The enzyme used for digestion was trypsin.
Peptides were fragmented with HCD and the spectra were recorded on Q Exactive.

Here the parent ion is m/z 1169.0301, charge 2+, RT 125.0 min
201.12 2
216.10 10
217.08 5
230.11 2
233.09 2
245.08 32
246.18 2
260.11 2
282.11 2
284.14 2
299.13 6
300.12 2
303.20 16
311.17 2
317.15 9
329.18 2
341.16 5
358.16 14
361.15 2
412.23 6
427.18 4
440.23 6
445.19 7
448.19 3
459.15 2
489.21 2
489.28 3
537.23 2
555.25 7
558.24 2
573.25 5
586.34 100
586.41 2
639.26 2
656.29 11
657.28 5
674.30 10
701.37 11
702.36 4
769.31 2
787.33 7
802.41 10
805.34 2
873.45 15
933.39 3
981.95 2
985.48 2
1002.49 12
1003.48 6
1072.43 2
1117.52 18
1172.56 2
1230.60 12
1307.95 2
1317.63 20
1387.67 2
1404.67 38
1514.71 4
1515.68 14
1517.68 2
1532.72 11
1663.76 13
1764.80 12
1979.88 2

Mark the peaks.
246.18: y2 +VK
303.20: y3 +G
489.28: y4 +W
586.34: y5 +P
701.37: y6 +D
802.41: y7 +T
873.45: y8 +A
1002.49: y9 +E
1117.52: y10 +D
1230.60: y11 +L
1317.63: y12 +S
1404.67: y13 +S
1532.72: y14 +Q
1663.76: y15 +M
1764.80: y16 +T
1979.88: y18 +SQ
245.08: b2 +DE
358.16: b3 +I
445.19: b4 +S
573.25: b5 +Q
674.30: b6 +T
805.34: b7 +M
933.39: b8 +Q
1514.71: y14-H2O
1515.68: y14-NH3
981.95: y18-NH3^2
427.18: b4-H2O
555.25: b5-H2O
656.29: b6-H2O
787.33: b7-H2O
217.08: a2
201.12: internal IS
216.10: internal SQ
230.11: internal QT
233.09: internal TM
260.11: internal MQ
284.14: internal PW
299.13: internal SQT-H2O
311.17: internal ISQ-H2O
317.15: internal SQT
329.18: internal ISQ
341.16: internal PWG
361.15: internal QTM
440.23: internal PWGV
448.19: internal SQTM
489.21: internal QTMQ

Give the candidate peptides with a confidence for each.
DEISQTMQSSLDEATDPWGVK (99%)